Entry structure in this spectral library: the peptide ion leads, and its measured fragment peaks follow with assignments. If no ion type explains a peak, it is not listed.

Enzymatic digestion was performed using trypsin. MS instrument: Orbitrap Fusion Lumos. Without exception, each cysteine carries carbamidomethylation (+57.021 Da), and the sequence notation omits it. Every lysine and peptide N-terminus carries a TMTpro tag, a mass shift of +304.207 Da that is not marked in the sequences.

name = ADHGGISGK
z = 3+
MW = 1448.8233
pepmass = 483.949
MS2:
110.071(35%) <H immonium> / 305.215(13%) <intact tag> / 314.673(52%) <b3++> / 343.183(81%) <b4++>
371.694(100%) <b5++> / 376.251(9%) <b1> / 451.319(21%) <y1> / 491.279(61%) <b2>
508.340(29%) <y2> / 595.375(56%) <y3> / 600.343(5%) <a3> / 628.340(6%) <b3>
742.380(8%) <b5> / 765.482(6%) <y5> / 822.497(8%) <y6>
Est. probability: 99%